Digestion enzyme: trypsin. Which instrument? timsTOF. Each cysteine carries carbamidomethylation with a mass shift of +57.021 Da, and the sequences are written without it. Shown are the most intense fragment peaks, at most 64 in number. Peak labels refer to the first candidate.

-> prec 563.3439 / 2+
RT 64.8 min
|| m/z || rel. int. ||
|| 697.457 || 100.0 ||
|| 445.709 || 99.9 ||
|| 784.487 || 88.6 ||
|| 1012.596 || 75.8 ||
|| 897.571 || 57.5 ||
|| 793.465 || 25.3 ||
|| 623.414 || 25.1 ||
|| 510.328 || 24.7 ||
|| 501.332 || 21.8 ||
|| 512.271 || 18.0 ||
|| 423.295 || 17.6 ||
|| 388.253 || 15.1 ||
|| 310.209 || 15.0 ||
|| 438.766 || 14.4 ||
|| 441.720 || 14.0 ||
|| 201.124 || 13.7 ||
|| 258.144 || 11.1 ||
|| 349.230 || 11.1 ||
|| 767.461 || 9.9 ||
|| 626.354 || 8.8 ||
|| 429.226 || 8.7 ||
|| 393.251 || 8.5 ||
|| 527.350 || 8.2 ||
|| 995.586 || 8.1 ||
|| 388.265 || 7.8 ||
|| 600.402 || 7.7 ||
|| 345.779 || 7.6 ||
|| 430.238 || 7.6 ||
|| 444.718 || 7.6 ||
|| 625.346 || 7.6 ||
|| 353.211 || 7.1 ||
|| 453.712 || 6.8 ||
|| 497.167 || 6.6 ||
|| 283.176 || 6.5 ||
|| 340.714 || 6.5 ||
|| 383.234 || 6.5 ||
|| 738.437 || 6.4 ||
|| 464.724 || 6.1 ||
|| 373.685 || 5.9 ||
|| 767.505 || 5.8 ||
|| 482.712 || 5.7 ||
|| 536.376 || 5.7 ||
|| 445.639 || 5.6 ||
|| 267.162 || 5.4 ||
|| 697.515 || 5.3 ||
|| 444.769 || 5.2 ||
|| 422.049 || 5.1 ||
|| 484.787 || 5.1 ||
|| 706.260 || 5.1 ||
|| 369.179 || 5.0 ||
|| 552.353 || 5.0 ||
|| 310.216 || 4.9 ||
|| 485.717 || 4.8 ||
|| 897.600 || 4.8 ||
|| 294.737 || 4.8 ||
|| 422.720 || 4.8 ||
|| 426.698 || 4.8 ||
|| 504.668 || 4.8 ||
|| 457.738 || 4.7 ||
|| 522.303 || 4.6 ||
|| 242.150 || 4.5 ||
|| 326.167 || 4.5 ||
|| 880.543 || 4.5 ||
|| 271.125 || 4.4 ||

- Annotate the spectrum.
  * 388.25 = y3
* 501.33 = y4
* 600.40 = y5
* 697.46 = y6
* 349.23 = y6^2
* 784.49 = y7
* 897.57 = y8
* 1012.60 = y9
* 429.23 = b4
* 625.35 = b6
* 738.44 = b7
* 258.14 = y2-NH3
* 340.71 = y6-NH3^2
* 767.46 = y7-NH3
* 880.54 = y8-NH3
* 201.12 = a2
* 242.15 = int(LQ)
* 310.21 = int(PVL)
* 423.30 = int(PVLL)

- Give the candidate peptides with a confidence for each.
  IDISPVLLQK, 0.99

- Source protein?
  Double-strand break repair protein (MRE11, A0AAA9TNG2), residues 162 to 171.

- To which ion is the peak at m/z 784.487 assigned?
  The ion y7 accounts for m/z 784.487: the last 7 residues (SPVLLQK), charge 1+.

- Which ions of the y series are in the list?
  y3, y4, y5, y6, y7, y8 and y9.